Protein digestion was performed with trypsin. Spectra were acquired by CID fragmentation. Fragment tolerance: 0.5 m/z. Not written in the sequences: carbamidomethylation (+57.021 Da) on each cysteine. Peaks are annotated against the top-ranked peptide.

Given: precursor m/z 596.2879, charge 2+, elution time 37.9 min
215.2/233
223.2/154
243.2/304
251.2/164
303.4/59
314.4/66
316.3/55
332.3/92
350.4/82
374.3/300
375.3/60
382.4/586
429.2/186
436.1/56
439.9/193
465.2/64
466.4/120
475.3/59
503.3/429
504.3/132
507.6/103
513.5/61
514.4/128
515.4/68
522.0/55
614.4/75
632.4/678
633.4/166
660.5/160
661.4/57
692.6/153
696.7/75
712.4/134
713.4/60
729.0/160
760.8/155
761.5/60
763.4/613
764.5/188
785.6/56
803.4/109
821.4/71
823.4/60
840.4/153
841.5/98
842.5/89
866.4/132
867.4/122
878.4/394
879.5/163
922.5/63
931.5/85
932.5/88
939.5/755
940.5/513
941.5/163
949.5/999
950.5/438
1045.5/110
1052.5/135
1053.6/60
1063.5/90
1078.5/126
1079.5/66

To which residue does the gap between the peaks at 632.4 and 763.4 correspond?
Delta = 131.0; match: methionine (M) (residue mass 131.0).

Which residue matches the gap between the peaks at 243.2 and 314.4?
A residue mass of 71.0, that of alanine (A), matches the observed gap of 71.2.

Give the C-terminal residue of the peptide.
K (lysine).

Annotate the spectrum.
303.4 y2 +RK, 374.3 y3 +A, 503.3 y4 +E, 632.4 y5 +E, 763.4 y6 +M, 382.4 y6++, 878.4 y7 +D, 439.9 y7++, 949.5 y8 +A, 475.3 y8++, 1078.5 y9 +E, 243.2 b2 +IE, 314.4 b3 +A, 429.2 b4 +D, 1045.5 b9, 614.4 y5-H2O, 932.5 y8-NH3, 466.4 y8-H2O++, 215.2 a2, 375.3 y3 iso1, 504.3 y4 iso1, 633.4 y5 iso1, 764.5 y6 iso1, 879.5 y7 iso1, 950.5 y8 iso1, 1079.5 y9 iso1

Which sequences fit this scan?
IEADMEEARK [99%]

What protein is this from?
Thiol:disulfide interchange protein (AZI86_10155, A0A150WSL8, Bdellovibrio bacteriovorus), residues 214 to 223; it is shared, with other genes numbering 3.